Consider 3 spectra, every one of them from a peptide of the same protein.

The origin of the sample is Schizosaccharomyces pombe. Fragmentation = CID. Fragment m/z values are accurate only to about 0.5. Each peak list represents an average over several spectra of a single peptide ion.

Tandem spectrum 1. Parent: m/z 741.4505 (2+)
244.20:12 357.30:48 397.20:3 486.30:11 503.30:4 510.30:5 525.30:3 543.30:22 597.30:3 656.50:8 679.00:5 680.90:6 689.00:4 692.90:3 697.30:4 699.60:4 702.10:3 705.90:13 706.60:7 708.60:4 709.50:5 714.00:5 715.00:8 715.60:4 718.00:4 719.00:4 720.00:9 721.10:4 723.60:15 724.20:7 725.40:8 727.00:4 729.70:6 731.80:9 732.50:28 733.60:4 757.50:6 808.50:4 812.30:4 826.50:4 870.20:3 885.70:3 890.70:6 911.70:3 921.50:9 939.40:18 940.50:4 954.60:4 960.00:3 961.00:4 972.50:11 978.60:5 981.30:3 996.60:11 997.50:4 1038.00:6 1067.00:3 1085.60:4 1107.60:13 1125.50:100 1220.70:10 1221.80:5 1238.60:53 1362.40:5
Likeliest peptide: AVLLLSQTLGELPK - almost certain
Annotation:
244.20	y2
357.30	y3
397.20	b4
486.30	y4
510.30	b5
525.30	y5-H2O
543.30	y5
597.30	b6
656.50	y6 or y12^2
705.90	y13^2
725.40	b7
732.50	precursor-H2O^2
757.50	y7
808.50	b8-H2O
826.50	b8
921.50	b9-H2O
939.40	b9
940.50	b9 13C
954.60	y9-H2O
972.50	y9
978.60	b10-H2O
996.60	b10
997.50	b10 13C
1085.60	y10
1107.60	b11-H2O
1125.50	b11
1220.70	b12-H2O
1238.60	b12

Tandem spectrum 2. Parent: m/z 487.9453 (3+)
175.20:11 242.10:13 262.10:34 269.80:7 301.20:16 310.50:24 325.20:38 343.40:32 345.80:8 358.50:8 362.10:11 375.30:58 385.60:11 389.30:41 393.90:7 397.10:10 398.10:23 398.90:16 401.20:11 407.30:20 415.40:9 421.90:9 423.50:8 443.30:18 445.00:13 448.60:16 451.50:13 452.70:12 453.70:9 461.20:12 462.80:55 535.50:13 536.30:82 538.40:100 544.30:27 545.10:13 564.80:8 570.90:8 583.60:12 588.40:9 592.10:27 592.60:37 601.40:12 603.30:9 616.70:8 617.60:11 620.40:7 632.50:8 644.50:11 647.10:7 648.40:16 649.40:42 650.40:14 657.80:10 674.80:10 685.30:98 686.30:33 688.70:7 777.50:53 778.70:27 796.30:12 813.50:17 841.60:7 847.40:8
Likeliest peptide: HVSVLLQFYLSR - almost certain
Annotation:
175.20	y1
262.10	y2
269.80	y4^2
325.20	b6^2
343.40	y5^2
375.30	y3
389.30	b7^2
407.30	y6^2
423.50	b4
462.80	b8^2
535.50	b9-H2O^2
536.30	b5
538.40	y4
544.30	b9^2
644.50	b11^2
649.40	b6
650.40	b6 13C
685.30	y5
686.30	y5 13C
777.50	b7
813.50	y6

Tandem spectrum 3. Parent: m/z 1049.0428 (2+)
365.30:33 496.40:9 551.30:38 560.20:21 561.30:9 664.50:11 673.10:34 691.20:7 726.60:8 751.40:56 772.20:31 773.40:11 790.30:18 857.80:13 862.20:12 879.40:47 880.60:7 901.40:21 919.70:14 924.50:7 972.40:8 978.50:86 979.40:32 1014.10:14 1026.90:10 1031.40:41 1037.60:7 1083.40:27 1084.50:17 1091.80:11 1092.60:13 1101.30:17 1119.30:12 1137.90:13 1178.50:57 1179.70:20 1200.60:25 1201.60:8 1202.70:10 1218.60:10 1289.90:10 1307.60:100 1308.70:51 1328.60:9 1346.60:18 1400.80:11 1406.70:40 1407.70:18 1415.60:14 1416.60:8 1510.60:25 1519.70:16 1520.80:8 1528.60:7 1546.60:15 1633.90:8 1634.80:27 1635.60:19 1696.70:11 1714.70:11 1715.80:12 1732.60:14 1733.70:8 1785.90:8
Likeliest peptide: EM[+15.9949]SVDLVESIVQSLSVAFK - almost certain
Annotation:
365.30	y3
551.30	y5
560.20	b5-H2O
561.30	b5-H2O 13C
664.50	y6
691.20	b6
751.40	y7
772.20	b7-H2O
790.30	b7
879.40	y8
880.60	y8 13C
901.40	b8-H2O
978.50	y9
979.40	y9 13C
1178.50	y11
1179.70	y11 13C
1200.60	b11-H2O
1201.60	b11-H2O 13C
1218.60	b11
1307.60	y12
1308.70	y12 13C
1328.60	b12-H2O
1346.60	b12
1406.70	y13
1407.70	y13 13C
1415.60	b13-H2O
1519.70	y14
1520.80	y14 13C
1528.60	b14-H2O
1546.60	b14
1633.90	b15
1634.80	y15
1714.70	b16-H2O
1785.90	b17-H2O

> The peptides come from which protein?
DNA repair/transcription protein mms19 (mms19, Q9UTR1).

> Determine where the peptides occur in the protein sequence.
AVLLLSQTLGELPK (60-73), HVSVLLQFYLSR (80-91), EMSVDLVESIVQSLSVAFK (581-599).

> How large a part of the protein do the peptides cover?
Coverage: 45 of 1018 residues, 4%.